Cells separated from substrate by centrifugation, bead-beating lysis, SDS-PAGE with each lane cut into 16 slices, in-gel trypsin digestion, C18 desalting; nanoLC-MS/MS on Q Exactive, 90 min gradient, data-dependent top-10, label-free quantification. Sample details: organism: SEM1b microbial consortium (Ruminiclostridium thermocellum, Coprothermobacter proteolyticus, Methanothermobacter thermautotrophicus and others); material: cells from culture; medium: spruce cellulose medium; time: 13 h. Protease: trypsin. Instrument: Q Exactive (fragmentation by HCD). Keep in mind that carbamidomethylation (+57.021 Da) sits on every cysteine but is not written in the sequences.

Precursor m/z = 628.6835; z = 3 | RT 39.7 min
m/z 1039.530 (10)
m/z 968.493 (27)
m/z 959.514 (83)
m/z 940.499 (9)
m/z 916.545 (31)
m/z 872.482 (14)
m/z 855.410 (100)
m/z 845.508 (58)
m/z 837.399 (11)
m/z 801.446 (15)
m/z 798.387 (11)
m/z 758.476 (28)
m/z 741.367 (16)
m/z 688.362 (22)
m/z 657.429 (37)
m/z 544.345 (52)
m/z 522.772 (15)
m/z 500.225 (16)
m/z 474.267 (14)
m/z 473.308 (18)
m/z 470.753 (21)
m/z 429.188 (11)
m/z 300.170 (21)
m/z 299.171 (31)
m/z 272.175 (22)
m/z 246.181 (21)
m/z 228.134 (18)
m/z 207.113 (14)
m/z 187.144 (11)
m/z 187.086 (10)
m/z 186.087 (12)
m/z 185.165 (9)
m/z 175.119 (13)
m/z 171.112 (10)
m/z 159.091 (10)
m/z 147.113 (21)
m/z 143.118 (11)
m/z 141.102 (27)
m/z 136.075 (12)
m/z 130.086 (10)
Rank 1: SFGHAQLGGLASTLANIVK
Certainty: near certain
Competing matches: nothing close
Molecular formula: C84H138N24O25 | Monoisotopic mass: 1883.0265 Da | Cleavages seen: 13 of 18 | Organism: Acetivibrio thermocellus | Precursor neutral mass: 1883.029 Da | Specificity: one end was not made by the enzyme | Order not fixed by the main ion series: S1-H4, Q6-L7, N16-I17
Ion assignments:
130.086,y1-NH3
143.118,int. LG-CO
147.113,y1
171.112,int. LG
186.087,int. AN
207.113,a2
228.134,int. NI
246.181,y2
299.171,int. QLG
429.188,b4
473.308,y4
500.225,b5
544.345,y5
657.429,y6
741.367,b7
758.476,y7
798.387,b8
837.399,b9-H2O
845.508,y8
855.410,b9
916.545,y9
940.499,a10
968.493,b10
1039.530,b11